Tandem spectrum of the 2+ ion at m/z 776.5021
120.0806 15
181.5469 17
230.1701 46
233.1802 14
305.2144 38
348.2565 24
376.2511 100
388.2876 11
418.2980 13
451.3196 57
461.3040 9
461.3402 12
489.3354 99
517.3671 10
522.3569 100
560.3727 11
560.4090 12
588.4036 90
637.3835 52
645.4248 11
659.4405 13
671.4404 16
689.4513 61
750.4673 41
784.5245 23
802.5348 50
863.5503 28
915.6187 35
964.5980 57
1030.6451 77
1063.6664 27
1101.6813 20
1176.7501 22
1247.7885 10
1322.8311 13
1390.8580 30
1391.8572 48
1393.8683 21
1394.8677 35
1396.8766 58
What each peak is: {"451.3196": "y(1) +K(+304.21)", "522.3569": "y(2) +A", "637.3835": "y(3) +D", "750.4673": "y(4) +L", "863.5503": "y(5) +L", "964.5980": "y(6) +T", "1063.6664": "y(7) +V", "1176.7501": "y(8) +L", "376.2511": "b(1) +(+304.21)-A", "489.3354": "b(2) +L", "588.4036": "b(3) +V", "689.4513": "b(4) +T", "802.5348": "b(5) +L", "915.6187": "b(6) +L", "1030.6451": "b(7) +D", "1101.6813": "b(8) +A", "671.4404": "b(4)-H2O", "784.5245": "b(5)-H2O", "348.2565": "a(1)", "461.3402": "a(2)", "560.4090": "a(3)", "305.2144": "cleaved tag"}
Peptide: (+304.21)-ALVTLLDAK(+304.21) (high)
Mods: a TMTpro tag on the N-terminus and a TMTpro tag on K9; Chemical formula: C59[13C]14H128N12[15N]4O19; Calculated monoisotopic mass: 1550.9893 Da; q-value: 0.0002; Source protein: Protein phosphatase 1F (Ppm1f, Q8CGA0); Location: 112-120; Taxon: Mus musculus; Neutral mass: 1550.990 Da; Order taken from the database: none

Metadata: Biological source: Mus musculus. Conditions of this sample: material: cerebellum; tmt mix: wild type and Fmr1 knockout. Protease used: trypsin. Measured on Orbitrap Eclipse (HCD).